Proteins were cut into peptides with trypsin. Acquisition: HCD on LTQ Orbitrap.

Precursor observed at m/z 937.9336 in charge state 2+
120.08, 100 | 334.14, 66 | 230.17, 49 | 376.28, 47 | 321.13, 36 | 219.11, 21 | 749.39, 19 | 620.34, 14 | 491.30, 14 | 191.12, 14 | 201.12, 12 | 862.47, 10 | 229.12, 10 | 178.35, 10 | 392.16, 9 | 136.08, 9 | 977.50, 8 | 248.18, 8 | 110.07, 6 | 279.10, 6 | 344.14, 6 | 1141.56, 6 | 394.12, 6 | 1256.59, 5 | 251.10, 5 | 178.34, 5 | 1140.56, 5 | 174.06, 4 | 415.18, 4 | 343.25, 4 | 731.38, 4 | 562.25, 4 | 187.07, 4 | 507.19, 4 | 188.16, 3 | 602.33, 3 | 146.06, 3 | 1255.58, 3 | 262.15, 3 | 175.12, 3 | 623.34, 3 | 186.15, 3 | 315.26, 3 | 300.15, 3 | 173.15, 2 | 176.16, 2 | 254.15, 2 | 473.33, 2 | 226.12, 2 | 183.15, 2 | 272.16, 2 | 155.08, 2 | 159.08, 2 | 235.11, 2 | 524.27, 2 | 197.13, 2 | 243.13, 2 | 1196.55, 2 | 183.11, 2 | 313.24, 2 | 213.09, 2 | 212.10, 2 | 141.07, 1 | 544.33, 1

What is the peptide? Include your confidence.
[Acetyl]-MFADLDYDIEEDK[TMT6plex] (confident, 99%)

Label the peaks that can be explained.
Imm-F (120.08), int(FAD) (334.14), cleaved tag (230.17), y1 (376.28), b2 (321.13), int(FA) (219.11), y4 (749.39), y3 (620.34), y2 (491.30), int(FA-CO) (191.12), int(DL-CO) (201.12), y5 (862.47), int(DL) (229.12), b3 (392.16), Imm-Y (136.08), y6 (977.50), int(DY) (279.10), int(DLD) (344.14), y7 13C (1141.56), int(DYD) (394.12), int(DY-CO) (251.10), y7 (1140.56), b1 (174.06), int(ADLD) (415.18), y4-H2O (731.38), int(AD) (187.07), b4 (507.19), y3-H2O (602.33), a1 (146.06), y8 (1255.58), int(ADL) (300.15), int(AD-CO) (159.08), int(IE) (243.13)

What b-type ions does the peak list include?
b1, b2, b3 and b4.